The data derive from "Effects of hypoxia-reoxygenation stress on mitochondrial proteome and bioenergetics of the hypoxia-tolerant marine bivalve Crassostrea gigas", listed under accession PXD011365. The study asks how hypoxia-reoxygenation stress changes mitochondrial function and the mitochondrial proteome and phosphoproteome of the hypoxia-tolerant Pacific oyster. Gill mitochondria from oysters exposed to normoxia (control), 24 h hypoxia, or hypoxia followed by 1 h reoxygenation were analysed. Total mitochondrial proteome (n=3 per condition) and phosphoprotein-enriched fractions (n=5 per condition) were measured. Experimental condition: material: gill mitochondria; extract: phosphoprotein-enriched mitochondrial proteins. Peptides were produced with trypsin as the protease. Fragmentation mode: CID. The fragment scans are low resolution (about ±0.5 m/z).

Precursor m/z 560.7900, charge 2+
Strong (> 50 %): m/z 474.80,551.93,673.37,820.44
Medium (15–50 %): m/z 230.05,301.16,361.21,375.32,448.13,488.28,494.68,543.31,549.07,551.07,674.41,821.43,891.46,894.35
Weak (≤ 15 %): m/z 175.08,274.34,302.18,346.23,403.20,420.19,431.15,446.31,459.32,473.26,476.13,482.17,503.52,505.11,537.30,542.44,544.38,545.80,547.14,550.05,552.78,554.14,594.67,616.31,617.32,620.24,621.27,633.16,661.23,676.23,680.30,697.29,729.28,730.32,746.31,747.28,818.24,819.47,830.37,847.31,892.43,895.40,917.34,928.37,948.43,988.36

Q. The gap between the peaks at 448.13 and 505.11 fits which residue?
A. The residue mass of glycine (G) is 57.02, which matches the gap of 56.98.

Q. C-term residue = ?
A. R, that is, arginine.

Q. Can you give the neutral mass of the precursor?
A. The m/z less the proton mass (1.00728), all multiplied by 2, is 1119.565 Da.

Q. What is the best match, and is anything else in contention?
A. DNAFGQLTVR (99%)

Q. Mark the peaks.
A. 175.08 y1, 230.05 b2, 301.16 b3, 375.32 y3, 420.19 a4, 431.15 b4-NH3, 446.31 y8++, 448.13 b4, 488.28 y4, 505.11 b5, 551.93 precursor-H2O++, 616.31 y5, 617.32 y5 isotope, 633.16 b6, 673.37 y6, 674.41 y6 isotope, 729.28 b7-NH3, 730.32 b7-NH3 isotope, 746.31 b7, 820.44 y7, 821.43 y7 isotope, 830.37 b8-NH3, 847.31 b8, 891.46 y8, 892.43 y8 isotope, 928.37 b9-H2O

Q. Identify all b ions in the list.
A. b2, b3, b4, b5, b6, b7 and b8.

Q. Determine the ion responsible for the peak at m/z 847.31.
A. m/z 847.31 is labelled b8, which refers to the first 8 residues (DNAFGQLT), charge 1+.

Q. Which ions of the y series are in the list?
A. y1, y3, y4, y5, y6, y7 and y8.

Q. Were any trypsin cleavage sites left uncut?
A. None were missed.